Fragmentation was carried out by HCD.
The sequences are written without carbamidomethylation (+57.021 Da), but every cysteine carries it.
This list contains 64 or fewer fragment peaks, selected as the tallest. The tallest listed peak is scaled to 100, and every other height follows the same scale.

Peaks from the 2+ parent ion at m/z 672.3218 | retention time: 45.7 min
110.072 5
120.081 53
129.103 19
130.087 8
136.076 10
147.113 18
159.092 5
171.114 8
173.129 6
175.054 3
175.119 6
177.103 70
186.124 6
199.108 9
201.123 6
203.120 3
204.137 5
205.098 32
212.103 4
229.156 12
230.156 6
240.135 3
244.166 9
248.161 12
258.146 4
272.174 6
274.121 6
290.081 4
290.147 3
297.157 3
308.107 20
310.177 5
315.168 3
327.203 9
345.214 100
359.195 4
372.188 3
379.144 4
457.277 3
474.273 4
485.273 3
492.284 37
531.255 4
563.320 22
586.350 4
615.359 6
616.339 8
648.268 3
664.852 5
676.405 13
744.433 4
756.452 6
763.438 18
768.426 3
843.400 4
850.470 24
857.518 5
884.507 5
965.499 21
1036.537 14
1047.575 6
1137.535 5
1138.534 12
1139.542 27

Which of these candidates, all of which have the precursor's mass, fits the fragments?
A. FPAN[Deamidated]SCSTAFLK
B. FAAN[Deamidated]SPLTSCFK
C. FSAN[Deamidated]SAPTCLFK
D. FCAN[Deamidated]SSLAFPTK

Option D: FCAN[Deamidated]SSLAFPTK. Matched ions (b and y): 1 for A, 2 for B, 1 for C and 12 for D.

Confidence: almost certain, 99%
Assignments: [(147.113, "y1+"), (248.161, "y2+"), (345.214, "y3+"), (492.284, "y4+"), (563.320, "y5+"), (676.405, "y6+"), (763.438, "y7+"), (850.470, "y8+"), (965.499, "y9+"), (1036.537, "y10+"), (308.107, "b2+"), (379.144, "b3+"), (129.103, "y1-H2O+"), (130.087, "y1-NH3+"), (327.203, "y3-H2O+"), (474.273, "y4-H2O+"), (171.114, "int PT-CO"), (173.129, "int SL-CO"), (199.108, "int PT"), (201.123, "int SL"), (359.195, "int SSLA"), (120.081, "imm F")]